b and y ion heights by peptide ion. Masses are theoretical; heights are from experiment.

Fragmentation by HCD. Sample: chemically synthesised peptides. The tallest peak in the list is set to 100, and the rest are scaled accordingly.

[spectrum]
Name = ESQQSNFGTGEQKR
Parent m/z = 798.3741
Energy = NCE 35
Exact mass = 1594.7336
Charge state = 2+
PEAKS
175.1190:36[y1] 303.2139:11[y2] 345.1405:3[b3] 431.2725:20[y3] 461.7407:2[y8²⁺] 473.1991:7[b4] 560.2311:3[b5] 562.2782:3[y10²⁺] 617.3365:31[y5] 626.3074:4[y11²⁺]
718.3842:23[y6] 733.8528:9[y13²⁺] 775.4057:100[y7] 922.4741:55[y8] 1036.5171:48[y9] 1123.5491:84[y10] 1251.6077:30[y11]

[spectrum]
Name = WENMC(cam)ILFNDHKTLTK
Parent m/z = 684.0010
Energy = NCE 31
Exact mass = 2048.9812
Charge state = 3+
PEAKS
147.1128:17[y1] 248.1605:26[y2] 316.1292:50[b2] 361.2445:9[y3] 364.2267:21[y6²⁺] 430.1721:19[b3] 462.2922:19[y4] 478.7616:4[y8²⁺] 552.2958:20[y9²⁺] 561.2126:5[b4]
590.3872:15[y5] 608.8379:35[y10²⁺] 665.3799:18[y11²⁺] 727.4461:22[y6] 745.3952:60[y12²⁺] 810.9155:27[y13²⁺] 834.3273:2[b6] 842.4730:10[y7] 867.9370:100[y14²⁺] 932.4583:48[y15²⁺]
952.4451:5[b15²⁺] 956.5160:26[y8] 1103.5844:37[y9] 1216.6685:33[y10] 1329.7526:11[y11] 1489.7832:12[y12]

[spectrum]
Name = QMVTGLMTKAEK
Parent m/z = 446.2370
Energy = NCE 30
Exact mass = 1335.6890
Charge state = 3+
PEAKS
147.1128:32[y1] 260.1064:4[b2] 276.1554:7[y2] 288.6712:11[y5²⁺] 347.1925:35[y3] 354.1915:23[y6²⁺] 359.1747:4[b3] 410.7335:17[y7²⁺] 439.2442:50[y8²⁺] 475.2875:25[y4]
489.7681:96[y9²⁺] 517.2439:2[b5] 539.3022:23[y10²⁺] 576.3351:80[y5] 595.7990:5[b11²⁺] 604.8225:4[y11²⁺] 707.3756:100[y6] 820.4597:14[y7] 877.4811:37[y8] 978.5289:17[y9]

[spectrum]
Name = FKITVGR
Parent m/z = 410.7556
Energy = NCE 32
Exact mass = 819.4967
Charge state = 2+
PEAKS
175.1190:13[y1] 232.1404:4[y2] 276.1707:12[b2] 331.2088:6[y3] 337.2214:9[y6²⁺] 389.2547:7[b3] 432.2565:54[y4] 545.3406:100[y5] 673.4355:8[y6]

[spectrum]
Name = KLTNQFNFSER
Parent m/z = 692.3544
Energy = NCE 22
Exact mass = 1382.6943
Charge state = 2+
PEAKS
175.1190:33[y1] 242.1863:38[b2] 304.1616:11[y2] 343.2340:15[b3] 391.1936:16[y3] 457.2769:5[b4] 521.2410:4[y8²⁺] 538.2620:17[y4] 571.7649:14[y9²⁺] 585.3355:10[b5]
628.3069:40[y10²⁺] 652.3049:25[y5] 732.4039:9[b6] 799.3734:56[y6] 846.4468:8[b7] 927.4319:25[y7] 993.5153:11[b8] 1041.4749:31[y8] 1142.5225:100[y9] 1209.5898:17[b10]
1255.6066:48[y10]